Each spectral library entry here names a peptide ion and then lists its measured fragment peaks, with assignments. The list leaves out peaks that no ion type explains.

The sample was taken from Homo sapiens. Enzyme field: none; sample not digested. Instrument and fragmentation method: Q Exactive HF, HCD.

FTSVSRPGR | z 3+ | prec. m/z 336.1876
• mz 70.07 intensity 73 <imm P>
• mz 72.08 intensity 77 <imm V>
• mz 74.06 intensity 46 <imm T>
• mz 112.09 intensity 34 <imm R-NH3>
• mz 120.08 intensity 999 <imm F>
• mz 159.11 intensity 139 <int(SV-CO)>
• mz 161.09 intensity 27 <int(TS-CO)>
• mz 171.08 intensity 11 <int(TS-H2O)>
• mz 175.12 intensity 43 <y1>
• mz 187.11 intensity 45 <int(SV)>
• mz 189.09 intensity 27 <int(TS)>
• mz 221.13 intensity 137 <a2>
• mz 231.11 intensity 16 <b2-H2O>
• mz 249.12 intensity 29 <b2>
• mz 286.67 intensity 35 <y5++>
• mz 327.69 intensity 14 <y6-NH3++>
• mz 329.19 intensity 72 <y3>
• mz 370.71 intensity 30 <y7-H2O++>
• mz 379.72 intensity 512 <y7++>
• mz 421.24 intensity 51 <y8-H2O++>
• mz 430.24 intensity 505 <y8++>
• mz 468.27 intensity 11 <y4-NH3>
• mz 555.30 intensity 99 <y5-NH3>
• mz 572.33 intensity 13 <y5>
• mz 654.37 intensity 19 <y6-NH3>
Reliability: 0.99

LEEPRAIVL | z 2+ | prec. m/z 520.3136
• mz 72.08 intensity 340 <imm V>
• mz 84.05 intensity 51 <imm E-H2O>
• mz 86.10 intensity 999 <imm L/I>
• mz 102.06 intensity 87 <imm E>
• mz 132.10 intensity 275 <y1>
• mz 215.14 intensity 316 <a2>
• mz 231.17 intensity 94 <y2>
• mz 243.13 intensity 209 <b2>
• mz 668.45 intensity 246 <y6>
• mz 696.37 intensity 56 <b6>
• mz 781.46 intensity 53 <a7>
• mz 797.49 intensity 133 <y7>
• mz 809.45 intensity 136 <b7>
• mz 880.53 intensity 42 <a8>
• mz 908.52 intensity 65 <b8>
• mz 926.53 intensity 61 <y8>
Reliability: 0.99

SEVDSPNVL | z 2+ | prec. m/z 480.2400
• mz 70.07 intensity 174 <imm P>
• mz 72.08 intensity 999 <imm V>
• mz 84.05 intensity 34 <imm E-H2O>
• mz 86.10 intensity 666 <imm L/I>
• mz 87.06 intensity 129 <imm N>
• mz 132.10 intensity 397 <y1>
• mz 184.11 intensity 33 <int(PN-CO)>
• mz 189.09 intensity 210 <a2>
• mz 212.10 intensity 212 <int(PN)>
• mz 217.08 intensity 281 <b2>
• mz 231.17 intensity 63 <y2>
• mz 299.14 intensity 58 <int(SPN)>
• mz 302.13 intensity 66 <int(VDS)>
• mz 311.17 intensity 69 <int(PNV)>
• mz 316.15 intensity 47 <b3>
• mz 425.24 intensity 34 <y4-NH3>
• mz 500.20 intensity 46 <b5-H2O>
• mz 518.21 intensity 106 <b5>
• mz 729.31 intensity 48 <b7>
Reliability: 0.99

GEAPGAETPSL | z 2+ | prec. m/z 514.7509
• mz 84.05 intensity 42 <imm E-H2O>
• mz 86.10 intensity 833 <imm L/I>
• mz 102.06 intensity 66 <imm E>
• mz 132.10 intensity 423 <y1>
• mz 155.08 intensity 75 <int(PG)>
• mz 157.10 intensity 52 <int(PS-CO)>
• mz 159.08 intensity 281 <a2>
• mz 171.11 intensity 44 <int(TP-CO)>
• mz 185.09 intensity 170 <int(PS)>
• mz 187.07 intensity 999 <b2>
• mz 199.11 intensity 61 <int(TP)>
• mz 201.09 intensity 41 <int(EA)>
• mz 201.12 intensity 62 <y2-H2O>
• mz 219.13 intensity 139 <y2>
• mz 226.12 intensity 160 <int(APG)>
• mz 258.11 intensity 189 <b3>
• mz 298.18 intensity 72 <y3-H2O>
• mz 316.19 intensity 476 <y3>
• mz 327.17 intensity 43 <a4>
• mz 337.15 intensity 43 <b4-H2O>
• mz 355.16 intensity 194 <b4>
• mz 417.24 intensity 122 <y4>
• mz 456.21 intensity 190 <int(PGAET)>
• mz 753.38 intensity 47 <y8-H2O>
• mz 771.39 intensity 100 <y8>
Reliability: 0.99

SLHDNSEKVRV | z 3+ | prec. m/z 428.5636
• mz 102.06 intensity 146 <imm E>
• mz 110.07 intensity 767 <imm H>
• mz 173.13 intensity 999 <a2>
• mz 201.12 intensity 81 <b2>
• mz 274.19 intensity 111 <y2>
• mz 338.18 intensity 51 <b3>
• mz 361.86 intensity 476 <y9+++>
• mz 373.26 intensity 205 <y3>
• mz 399.55 intensity 74 <y10+++>
• mz 416.24 intensity 53 <y7++>
• mz 473.75 intensity 158 <y8++>
• mz 501.35 intensity 174 <y4>
• mz 533.28 intensity 66 <y9-H2O++>
• mz 542.28 intensity 545 <y9++>
• mz 717.42 intensity 55 <y6>
• mz 831.47 intensity 98 <y7>
• mz 946.50 intensity 110 <y8>
Reliability: 0.99